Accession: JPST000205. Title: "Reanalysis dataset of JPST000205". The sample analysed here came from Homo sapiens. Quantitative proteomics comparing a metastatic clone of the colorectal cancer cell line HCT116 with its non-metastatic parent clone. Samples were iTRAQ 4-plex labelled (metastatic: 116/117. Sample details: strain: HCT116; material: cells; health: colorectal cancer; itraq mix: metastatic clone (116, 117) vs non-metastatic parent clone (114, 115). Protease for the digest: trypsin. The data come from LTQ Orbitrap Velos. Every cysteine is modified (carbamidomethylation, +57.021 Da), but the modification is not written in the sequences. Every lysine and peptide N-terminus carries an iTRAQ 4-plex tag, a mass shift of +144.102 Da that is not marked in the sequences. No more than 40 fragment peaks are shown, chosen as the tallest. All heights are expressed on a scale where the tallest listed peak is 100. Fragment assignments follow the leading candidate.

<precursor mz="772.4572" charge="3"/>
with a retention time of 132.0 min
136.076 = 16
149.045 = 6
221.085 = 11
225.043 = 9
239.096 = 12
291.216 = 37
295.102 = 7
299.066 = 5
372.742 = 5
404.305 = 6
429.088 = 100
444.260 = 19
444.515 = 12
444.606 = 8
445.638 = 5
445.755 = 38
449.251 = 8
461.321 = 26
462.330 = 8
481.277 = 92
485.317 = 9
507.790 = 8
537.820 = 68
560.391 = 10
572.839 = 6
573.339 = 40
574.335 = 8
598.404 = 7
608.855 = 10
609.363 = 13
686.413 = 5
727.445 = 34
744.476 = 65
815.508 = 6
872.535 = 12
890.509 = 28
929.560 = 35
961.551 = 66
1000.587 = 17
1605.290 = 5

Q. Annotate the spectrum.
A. imm(Y) = 136.076, y1 = 291.216, y6++ = 372.742, y2 = 404.305, y3 = 461.321, b3 = 485.317, y4 = 560.391, b4 = 598.404, b5 = 727.445, y6 = 744.476, y7 = 815.508, y8 = 872.535, b6 = 890.509, y9 = 929.560, b7 = 961.551, y10 = 1000.587

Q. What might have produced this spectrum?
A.
1) LVQIEYALAAVAGGAPSVGIK (99%)

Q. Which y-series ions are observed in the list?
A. y1, y2, y3, y4, y6, y7, y8, y9 and y10.

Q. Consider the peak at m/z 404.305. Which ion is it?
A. m/z 404.305 = y2; the last 2 residues (IK), charge 1+.